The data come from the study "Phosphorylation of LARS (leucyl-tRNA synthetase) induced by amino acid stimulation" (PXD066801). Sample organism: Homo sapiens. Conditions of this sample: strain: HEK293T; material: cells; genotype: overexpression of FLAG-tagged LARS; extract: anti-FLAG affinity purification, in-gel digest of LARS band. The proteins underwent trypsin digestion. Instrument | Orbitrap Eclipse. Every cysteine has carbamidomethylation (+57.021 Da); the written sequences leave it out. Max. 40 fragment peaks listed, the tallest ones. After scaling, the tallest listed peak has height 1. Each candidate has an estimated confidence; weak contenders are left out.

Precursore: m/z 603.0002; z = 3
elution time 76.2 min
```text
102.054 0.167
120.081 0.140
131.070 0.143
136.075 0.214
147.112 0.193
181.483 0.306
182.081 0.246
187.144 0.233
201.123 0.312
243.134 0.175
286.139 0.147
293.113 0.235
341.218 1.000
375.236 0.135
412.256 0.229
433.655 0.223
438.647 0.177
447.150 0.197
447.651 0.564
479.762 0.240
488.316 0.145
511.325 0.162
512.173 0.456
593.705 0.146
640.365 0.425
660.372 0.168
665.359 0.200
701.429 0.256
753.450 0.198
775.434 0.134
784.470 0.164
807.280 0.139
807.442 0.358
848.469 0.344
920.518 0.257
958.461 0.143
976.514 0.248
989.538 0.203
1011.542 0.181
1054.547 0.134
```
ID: EAGKPLSIEEIEVAPPK, probability 0.99
PTMs: none | Elemental formula: C81H135N19O27 | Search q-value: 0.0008 | Protein match: Alcohol dehydrogenase class-3 (ADH5, P11766) | Cleavage: one end was not made by the enzyme
Assignments: 102.05 is a1, 147.11 is y1, 341.22 is y3, 412.26 is y4, 511.33 is y5, 640.37 is y6, 665.36 is b7-H2O, 753.45 is y7, 775.43 is y14^2, 1011.54 is y9, 1054.55 is b10